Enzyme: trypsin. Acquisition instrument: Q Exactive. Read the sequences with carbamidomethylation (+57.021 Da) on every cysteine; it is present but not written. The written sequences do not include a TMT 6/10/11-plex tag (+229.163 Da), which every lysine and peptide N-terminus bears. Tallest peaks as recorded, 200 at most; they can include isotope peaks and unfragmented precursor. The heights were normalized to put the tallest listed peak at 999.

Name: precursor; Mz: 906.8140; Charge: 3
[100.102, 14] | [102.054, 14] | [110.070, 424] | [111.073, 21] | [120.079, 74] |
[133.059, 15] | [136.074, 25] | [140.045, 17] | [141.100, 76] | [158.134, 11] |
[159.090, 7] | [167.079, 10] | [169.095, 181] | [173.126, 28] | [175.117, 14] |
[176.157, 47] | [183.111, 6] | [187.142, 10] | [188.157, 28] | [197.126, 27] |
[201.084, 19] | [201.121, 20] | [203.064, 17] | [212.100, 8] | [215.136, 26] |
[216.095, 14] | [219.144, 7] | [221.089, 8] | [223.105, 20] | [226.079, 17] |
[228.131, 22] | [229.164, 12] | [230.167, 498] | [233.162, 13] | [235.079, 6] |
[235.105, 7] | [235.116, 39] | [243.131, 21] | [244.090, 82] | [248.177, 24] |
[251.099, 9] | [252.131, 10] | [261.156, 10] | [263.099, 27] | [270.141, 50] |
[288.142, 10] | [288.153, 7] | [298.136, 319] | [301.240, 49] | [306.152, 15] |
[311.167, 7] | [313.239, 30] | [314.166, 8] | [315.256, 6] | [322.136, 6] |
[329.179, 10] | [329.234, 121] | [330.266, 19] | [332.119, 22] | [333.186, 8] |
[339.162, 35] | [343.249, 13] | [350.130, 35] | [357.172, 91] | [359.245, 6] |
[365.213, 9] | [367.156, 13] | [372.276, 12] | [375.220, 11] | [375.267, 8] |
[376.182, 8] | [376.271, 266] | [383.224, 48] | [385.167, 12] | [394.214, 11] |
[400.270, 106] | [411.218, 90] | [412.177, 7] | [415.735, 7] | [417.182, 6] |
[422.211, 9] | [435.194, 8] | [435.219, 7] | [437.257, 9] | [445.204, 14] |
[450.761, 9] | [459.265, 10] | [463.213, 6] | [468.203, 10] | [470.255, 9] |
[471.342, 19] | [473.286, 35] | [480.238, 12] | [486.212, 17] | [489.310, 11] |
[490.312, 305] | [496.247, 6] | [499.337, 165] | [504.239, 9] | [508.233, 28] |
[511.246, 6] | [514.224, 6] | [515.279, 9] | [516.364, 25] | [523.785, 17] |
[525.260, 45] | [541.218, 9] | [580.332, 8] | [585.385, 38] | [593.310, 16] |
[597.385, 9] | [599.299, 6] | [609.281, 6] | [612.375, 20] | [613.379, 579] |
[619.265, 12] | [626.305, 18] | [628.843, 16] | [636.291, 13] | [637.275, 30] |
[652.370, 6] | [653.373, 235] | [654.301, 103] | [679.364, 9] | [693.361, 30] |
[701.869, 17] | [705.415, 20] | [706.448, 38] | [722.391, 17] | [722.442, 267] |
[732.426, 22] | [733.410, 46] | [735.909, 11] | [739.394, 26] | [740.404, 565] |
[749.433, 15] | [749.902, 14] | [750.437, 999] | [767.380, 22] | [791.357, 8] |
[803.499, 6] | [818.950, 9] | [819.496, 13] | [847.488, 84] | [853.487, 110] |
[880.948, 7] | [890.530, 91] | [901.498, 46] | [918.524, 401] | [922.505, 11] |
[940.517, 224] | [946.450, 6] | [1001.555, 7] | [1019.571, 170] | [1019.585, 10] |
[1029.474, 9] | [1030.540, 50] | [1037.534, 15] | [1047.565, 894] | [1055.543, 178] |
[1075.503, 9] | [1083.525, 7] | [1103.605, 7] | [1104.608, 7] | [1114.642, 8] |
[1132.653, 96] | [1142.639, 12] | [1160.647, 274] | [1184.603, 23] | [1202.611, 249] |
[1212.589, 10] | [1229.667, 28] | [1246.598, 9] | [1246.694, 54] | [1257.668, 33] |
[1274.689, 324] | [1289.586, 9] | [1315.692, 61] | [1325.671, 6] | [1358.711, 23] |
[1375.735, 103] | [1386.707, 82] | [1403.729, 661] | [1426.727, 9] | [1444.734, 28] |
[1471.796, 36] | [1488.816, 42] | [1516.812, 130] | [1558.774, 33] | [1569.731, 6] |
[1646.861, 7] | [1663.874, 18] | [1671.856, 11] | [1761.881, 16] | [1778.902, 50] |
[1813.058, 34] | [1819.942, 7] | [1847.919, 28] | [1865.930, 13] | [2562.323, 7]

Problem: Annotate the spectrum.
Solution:
y1+: 376.27
y2+: 490.31
y3+: 653.37
y4+: 740.40
y5+: 853.49
y6+: 940.52
y7+: 1055.54
y8+: 1202.61
y9+: 1315.69
y10+: 1444.73
y11+: 1558.77
y12+: 1671.86
b1+: 329.23
b2+: 400.27
b3+: 499.34
b4+: 613.38
b5+: 750.44
b6+: 847.49
b7+: 918.52
b8+: 1047.57
b9+: 1160.65
b10+: 1274.69
b11+: 1403.73
b12+: 1516.81
b13+: 1663.87
b14+: 1778.90
b15+: 1865.93
y1-NH3+: 359.25
y2-NH3+: 473.29
y4-H2O+: 722.39
y6-H2O+: 922.51
y7-H2O+: 1037.53
y8-H2O+: 1184.60
y10-H2O+: 1426.73
b5-H2O+: 732.43
b5-NH3+: 733.41
b6-NH3++: 415.74
b7-NH3+: 901.50
b7-H2O++: 450.76
b8-NH3+: 1030.54
b8-H2O++: 515.28
b9-H2O+: 1142.64
b10-NH3+: 1257.67
b10-H2O++: 628.84
b11-NH3+: 1386.71
b11-H2O++: 693.36
b12-H2O++: 749.90
b13-NH3+: 1646.86
b14-NH3+: 1761.88
b14-H2O++: 880.95
b15-H2O+: 1847.92
a1+: 301.24
a2+: 372.28
a3+: 471.34
a4+: 585.39
a5+: 722.44
a6+: 819.50
a7+: 890.53
a8+: 1019.57
a9+: 1132.65
a10+: 1246.69
a11+: 1375.74
a12+: 1488.82
int PA-CO: 141.10
int PA: 169.10
int SI-CO: 173.13
int SI-H2O: 183.11
int AE: 201.08
int SI: 201.12
int DS: 203.06
int EI-CO: 215.14
int NE-CO: 216.10
int SY-CO: 223.11
int NE-H2O: 226.08
int IN: 228.13
int IF-CO: 233.16
int FD-CO: 235.11
int HP: 235.12
int EI: 243.13
int NE: 244.09
int SY: 251.10
int IF: 261.16
int FD: 263.10
int SIS-H2O: 270.14
int SIS: 288.15
int PAE: 298.14
int HPA: 306.15
int AEI: 314.17
int FDS-H2O: 332.12
int EIN-H2O: 339.16
int FDS: 350.13
int EIN: 357.17
int IFD: 376.18
int PAEI: 411.22
int AVNH: 422.21
int HPAE: 435.19
int IFDS: 463.21
int INEI: 470.26
int EINE: 486.21
int NEIF: 504.24
int PAEIN: 525.26
int PAEINE: 654.30
imm(E): 102.05
imm(H): 110.07
imm(F): 120.08
imm(Y): 136.07
whole tag: 230.17
imm(H) iso1: 111.07

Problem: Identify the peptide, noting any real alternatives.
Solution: VAVNHPAEINEIFDSISYNK
Posterior probability: 99%

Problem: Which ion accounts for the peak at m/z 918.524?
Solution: m/z 918.524 is b7+: the first 7 residues (VAVNHPA), charge 1+.

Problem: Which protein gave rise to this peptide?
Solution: Aminopeptidase (NEMVEDRAFT_v1g179195, A7RL33), residues 456 to 475.

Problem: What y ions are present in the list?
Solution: y1, y2, y3, y4, y5, y6, y7, y8, y9, y10, y11 and y12.